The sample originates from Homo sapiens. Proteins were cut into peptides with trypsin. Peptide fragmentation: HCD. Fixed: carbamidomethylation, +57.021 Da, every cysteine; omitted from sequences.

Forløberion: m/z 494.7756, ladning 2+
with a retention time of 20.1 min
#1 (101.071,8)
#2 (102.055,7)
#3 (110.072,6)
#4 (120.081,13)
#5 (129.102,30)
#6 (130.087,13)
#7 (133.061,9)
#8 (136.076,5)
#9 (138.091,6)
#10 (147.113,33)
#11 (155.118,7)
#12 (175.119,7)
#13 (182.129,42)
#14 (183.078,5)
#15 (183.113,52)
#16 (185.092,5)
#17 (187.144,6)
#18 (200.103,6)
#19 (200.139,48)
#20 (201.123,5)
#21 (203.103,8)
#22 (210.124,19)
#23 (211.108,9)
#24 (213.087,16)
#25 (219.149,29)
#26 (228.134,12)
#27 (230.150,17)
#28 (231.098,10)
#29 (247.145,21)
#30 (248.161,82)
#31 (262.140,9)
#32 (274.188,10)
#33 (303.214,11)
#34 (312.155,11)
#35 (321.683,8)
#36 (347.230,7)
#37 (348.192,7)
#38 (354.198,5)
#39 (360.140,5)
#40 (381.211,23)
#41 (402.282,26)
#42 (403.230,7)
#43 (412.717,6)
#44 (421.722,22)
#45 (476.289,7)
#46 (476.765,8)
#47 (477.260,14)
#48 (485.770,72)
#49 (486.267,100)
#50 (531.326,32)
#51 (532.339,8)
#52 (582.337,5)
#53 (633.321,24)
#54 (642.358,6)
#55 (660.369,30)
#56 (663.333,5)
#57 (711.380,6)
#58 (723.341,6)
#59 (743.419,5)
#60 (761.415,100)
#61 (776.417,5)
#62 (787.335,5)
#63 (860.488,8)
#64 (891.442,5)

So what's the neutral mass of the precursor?
It is 987.537 Da, since (m/z − 1.00728) × 2 gives that value.

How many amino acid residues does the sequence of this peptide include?
8 amino acid residues.

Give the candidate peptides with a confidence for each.
1. QVTEEVRK: almost certain, 99%

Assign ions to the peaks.
147.113	y1
303.214	y2
402.282	y3
531.326	y4
660.369	y5
761.415	y6
381.211	y6^2+
860.488	y7
228.134	b2
421.722	b7^2+
129.102	y1-H2O
130.087	y1-NH3
642.358	y5-H2O
321.683	y5-H2O^2+
210.124	b2-H2O
211.108	b2-NH3
312.155	b3-NH3
412.717	b7-H2O^2+
101.071	a1
200.139	a2
485.770	p-H2O^2+
486.267	p-NH3^2+
183.113	int(VT-H2O)
201.123	int(VT)
203.103	int(TE-CO)
213.087	int(TE-H2O)
231.098	int(TE)
360.140	int(TEE)
102.055	imm E

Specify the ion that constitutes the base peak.
The peak at m/z 761.415 is y6: the last 6 residues (TEEVRK), charge 1+.

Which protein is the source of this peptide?
Nucleoprotein TPR (TPR, P12270), residues 981 to 988.